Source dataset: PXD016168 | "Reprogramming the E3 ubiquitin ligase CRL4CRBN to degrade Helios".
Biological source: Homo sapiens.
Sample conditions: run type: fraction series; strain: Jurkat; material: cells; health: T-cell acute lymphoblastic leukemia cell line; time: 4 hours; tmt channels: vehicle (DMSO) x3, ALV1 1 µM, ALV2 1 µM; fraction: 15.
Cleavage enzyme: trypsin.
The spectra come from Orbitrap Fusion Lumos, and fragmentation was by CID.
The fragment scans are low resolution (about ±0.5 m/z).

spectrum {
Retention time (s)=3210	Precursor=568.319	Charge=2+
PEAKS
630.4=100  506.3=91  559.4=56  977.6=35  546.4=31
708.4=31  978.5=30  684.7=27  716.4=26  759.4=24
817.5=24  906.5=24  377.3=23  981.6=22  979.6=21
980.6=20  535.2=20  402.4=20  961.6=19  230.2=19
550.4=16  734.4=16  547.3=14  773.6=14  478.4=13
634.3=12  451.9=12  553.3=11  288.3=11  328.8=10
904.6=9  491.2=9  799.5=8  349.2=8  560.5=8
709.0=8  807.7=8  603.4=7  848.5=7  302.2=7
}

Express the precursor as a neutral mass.
Mass (neutral) 1134.623 Da, computed as (m/z − 1.00728) × 2.

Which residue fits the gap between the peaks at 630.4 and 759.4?
Gap 129.0: glutamate (E), residue mass 129.0.

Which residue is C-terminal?
Arginine, symbol R.

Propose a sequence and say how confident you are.
(tmt)-FEPLTSGR
Estimated probability: 0.99
Also possible: n/a

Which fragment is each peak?
y3-NH3 at 302.2, a1 at 349.2, b1 at 377.3, a2 at 478.4, b2 at 506.3, parent-H2O^2 at 559.4, b3 at 603.4, y6 at 630.4, b4 at 716.4, y7 at 759.4, b5-H2O at 799.5, b5 at 817.5, b6 at 904.6, b7 at 961.6